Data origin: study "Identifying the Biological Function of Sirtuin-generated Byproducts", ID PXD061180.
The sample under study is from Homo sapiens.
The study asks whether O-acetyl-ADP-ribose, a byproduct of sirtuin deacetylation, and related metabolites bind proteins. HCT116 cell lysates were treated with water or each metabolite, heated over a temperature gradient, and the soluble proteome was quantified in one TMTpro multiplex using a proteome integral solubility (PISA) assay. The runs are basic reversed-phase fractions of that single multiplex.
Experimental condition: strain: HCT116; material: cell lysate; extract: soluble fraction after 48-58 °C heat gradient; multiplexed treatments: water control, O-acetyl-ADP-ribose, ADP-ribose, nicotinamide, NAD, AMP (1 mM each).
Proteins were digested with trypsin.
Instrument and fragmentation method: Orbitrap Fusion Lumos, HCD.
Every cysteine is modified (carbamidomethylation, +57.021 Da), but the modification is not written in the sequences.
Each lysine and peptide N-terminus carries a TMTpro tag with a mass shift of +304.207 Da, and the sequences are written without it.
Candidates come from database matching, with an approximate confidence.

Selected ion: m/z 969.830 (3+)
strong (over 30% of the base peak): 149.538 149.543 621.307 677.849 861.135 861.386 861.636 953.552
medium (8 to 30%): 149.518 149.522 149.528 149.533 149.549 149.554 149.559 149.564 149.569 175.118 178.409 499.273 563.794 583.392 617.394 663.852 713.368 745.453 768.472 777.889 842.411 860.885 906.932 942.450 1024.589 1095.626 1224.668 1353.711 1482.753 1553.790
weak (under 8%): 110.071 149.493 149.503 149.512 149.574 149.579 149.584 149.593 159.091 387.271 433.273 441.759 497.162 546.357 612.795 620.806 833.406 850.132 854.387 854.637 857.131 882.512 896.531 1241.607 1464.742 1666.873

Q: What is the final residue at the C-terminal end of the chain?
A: Arginine, symbol R.

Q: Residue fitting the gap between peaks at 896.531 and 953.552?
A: The two peaks differ by 57.021; this matches glycine (G), residue mass 57.021.

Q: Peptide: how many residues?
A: Length: 24 residues.

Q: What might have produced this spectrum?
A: QLAQHDEDLAEEEAAGQGQPVLVR - high

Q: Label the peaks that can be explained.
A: immonium H (110.071); y1 (175.118); y3 (387.271); b1 (433.273); b5^2 (441.759); int. HDED (497.162); b6^2 (499.273); b2 (546.357); b7^2 (563.794); y5 (583.392); b8-NH3^2 (612.795); b3 (617.394); b8^2 (621.307); b9^2 (677.849); b10^2 (713.368); b4 (745.453); y7 (768.472); b11^2 (777.889); b12-H2O^2 (833.406); b12^2 (842.411); b5 (882.512); y8 (896.531); b13^2 (906.932); b14^2 (942.450); y9 (953.552); y10 (1024.589); y11 (1095.626); y12 (1224.668); b8 (1241.607); y13 (1353.711); y14-H2O (1464.742); y14 (1482.753); y15 (1553.790); y16 (1666.873)

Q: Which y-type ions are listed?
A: y1, y3, y5, y7, y8, y9, y10, y11, y12, y13, y14, y15 and y16.

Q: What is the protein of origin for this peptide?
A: MAP kinase-interacting serine/threonine-protein kinase 2 (MKNK2, Q9HBH9), residues 405 to 428.